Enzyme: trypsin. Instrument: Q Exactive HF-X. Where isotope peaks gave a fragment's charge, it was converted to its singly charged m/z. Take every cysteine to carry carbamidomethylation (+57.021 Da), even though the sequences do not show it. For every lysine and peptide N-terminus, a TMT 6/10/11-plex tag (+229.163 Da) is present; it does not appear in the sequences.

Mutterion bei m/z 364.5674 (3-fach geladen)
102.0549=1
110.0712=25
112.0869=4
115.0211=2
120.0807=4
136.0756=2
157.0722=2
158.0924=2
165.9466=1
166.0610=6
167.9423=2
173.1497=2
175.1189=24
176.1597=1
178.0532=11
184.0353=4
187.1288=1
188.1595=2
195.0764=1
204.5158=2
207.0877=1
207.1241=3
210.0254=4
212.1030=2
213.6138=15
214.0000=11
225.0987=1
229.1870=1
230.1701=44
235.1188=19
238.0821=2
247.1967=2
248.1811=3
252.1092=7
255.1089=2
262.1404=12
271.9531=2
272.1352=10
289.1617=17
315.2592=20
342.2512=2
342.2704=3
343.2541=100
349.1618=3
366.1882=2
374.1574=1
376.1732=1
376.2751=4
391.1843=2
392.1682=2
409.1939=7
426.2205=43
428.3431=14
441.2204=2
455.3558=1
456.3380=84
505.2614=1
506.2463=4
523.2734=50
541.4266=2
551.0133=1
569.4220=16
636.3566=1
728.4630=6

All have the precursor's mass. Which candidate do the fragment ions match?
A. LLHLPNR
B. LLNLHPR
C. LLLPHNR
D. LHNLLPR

It is C, LLLPHNR. Compare the matched b and y ions: 5 for A, 4 for B, 10 for C and 2 for D.

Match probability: 0.99
Peak assignments:
175.1189,y1
289.1617,y2
426.2205,y3
213.6138,y3++
523.2734,y4
262.1404,y4++
636.3566,y5
343.2541,b1
456.3380,b2
569.4220,b3
158.0924,y1-NH3
272.1352,y2-NH3
409.1939,y3-NH3
505.2614,y4-H2O
506.2463,y4-NH3
315.2592,a1
428.3431,a2
541.4266,a3
207.1241,internal PH-CO
235.1188,internal PH
252.1092,internal HN
349.1618,internal PHN
110.0712,immonium H
112.0869,immonium R-NH3
230.1701,tag ion